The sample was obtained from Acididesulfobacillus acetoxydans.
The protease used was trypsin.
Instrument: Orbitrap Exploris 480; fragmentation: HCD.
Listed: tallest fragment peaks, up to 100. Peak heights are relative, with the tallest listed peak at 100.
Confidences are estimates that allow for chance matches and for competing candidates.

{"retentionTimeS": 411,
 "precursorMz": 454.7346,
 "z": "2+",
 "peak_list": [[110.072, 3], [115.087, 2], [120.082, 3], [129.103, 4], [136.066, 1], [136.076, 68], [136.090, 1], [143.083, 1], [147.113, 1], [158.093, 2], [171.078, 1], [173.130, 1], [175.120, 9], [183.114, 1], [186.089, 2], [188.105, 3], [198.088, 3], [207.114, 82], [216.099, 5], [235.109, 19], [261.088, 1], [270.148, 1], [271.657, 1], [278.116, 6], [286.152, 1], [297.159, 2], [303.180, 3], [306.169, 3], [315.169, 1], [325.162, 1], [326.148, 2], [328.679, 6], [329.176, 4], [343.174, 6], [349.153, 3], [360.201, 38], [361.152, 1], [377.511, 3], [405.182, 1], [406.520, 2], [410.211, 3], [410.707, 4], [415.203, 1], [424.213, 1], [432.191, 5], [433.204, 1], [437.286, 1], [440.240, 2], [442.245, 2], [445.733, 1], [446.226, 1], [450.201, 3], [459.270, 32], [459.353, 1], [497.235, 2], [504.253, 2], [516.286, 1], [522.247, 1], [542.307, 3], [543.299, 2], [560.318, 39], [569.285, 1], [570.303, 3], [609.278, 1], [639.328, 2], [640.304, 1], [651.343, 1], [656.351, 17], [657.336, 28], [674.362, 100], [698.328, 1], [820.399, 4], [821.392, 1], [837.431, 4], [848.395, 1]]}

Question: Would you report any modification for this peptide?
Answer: No reportable modification.

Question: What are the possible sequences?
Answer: {"AYNTVGQR": "very high"}

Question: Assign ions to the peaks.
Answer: 674.362 (y6), 207.114 (a2), 136.076 (imm Y), 560.318 (y5), 360.201 (y3), 459.270 (y4), 657.336 (y6-NH3), 235.109 (b2), 656.351 (y6-H2O), 175.120 (y1), 328.679 (y6-H2O²⁺), 343.174 (y3-NH3), 278.116 (YN internal), 216.099 (NT internal), 432.191 (b4-H2O), 410.707 (y7-NH3²⁺), 820.399 (y7-NH3), 837.431 (y7), 542.307 (y5-H2O), 410.211 (y7-H2O²⁺), 198.088 (NT-H2O internal), 188.105 (NT-CO internal), 349.153 (b3), 303.180 (y2), 450.201 (b4), 186.089 (GQ internal), 158.093 (y1-NH3), 442.245 (y4-NH3), 297.159 (NTV-H2O internal), 286.152 (y2-NH3), 315.169 (NTV internal), 445.733 (p-H2O²⁺), 446.226 (p-NH3²⁺), 271.657 (y5-H2O²⁺)

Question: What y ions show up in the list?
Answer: y1, y2, y3, y4, y5, y6 and y7.

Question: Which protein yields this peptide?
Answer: Aldehyde oxidase and xanthine dehydrogenase, a/b hammerhead domain protein (DEACI_0301, A0A8S0W9Z3), residues 2 to 9.

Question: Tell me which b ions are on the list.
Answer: b2, b3 and b4.